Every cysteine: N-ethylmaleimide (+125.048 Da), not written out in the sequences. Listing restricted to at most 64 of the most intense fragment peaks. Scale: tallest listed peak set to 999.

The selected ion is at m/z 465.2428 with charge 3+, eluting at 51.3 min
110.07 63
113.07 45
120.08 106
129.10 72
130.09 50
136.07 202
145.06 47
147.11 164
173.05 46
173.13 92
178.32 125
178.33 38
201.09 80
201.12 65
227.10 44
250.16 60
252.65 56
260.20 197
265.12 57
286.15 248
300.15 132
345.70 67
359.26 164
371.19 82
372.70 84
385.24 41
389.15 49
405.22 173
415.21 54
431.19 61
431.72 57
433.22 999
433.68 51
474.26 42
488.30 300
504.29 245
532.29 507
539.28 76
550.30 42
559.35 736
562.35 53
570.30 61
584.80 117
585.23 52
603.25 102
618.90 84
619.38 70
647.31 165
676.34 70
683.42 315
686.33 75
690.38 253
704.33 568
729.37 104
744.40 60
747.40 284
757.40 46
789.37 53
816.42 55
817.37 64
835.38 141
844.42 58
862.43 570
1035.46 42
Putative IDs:
* REFVN(+0.98)GMAEVIK [firm, 99%]
Modifications: deamidation on N5
Precursor mass error: -0.4 ppm
Matched intensity: 73%
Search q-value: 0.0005
Measured neutral mass: 1392.707 Da
Residues the ladder does not order: R1-E2
Interpreted peaks:
mz,ion
147.11,y1
260.20,y2
359.26,y3
488.30,y4
559.35,y5
690.38,y6
345.70,y6²⁺
747.40,y7
862.43,y8
431.72,y8²⁺
286.15,b2
433.22,b3
532.29,b4
647.31,b5
704.33,b6
835.38,b7
1035.46,b9
129.10,y1-H2O
130.09,y1-NH3
844.42,y8-H2O
415.21,b3-H2O
686.33,b6-H2O
405.22,a3
504.29,a4
676.34,a6
145.06,N(+0.98)G-CO internal
173.05,N(+0.98)G internal
201.09,AE internal
300.15,AEV internal
389.15,GMAE internal
431.19,MAEV internal
120.08,immonium F

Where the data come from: The study's record names Yarrowia lipolytica and Rhodotorula toruloides. The protease used was trypsin. Precursors were fragmented using HCD.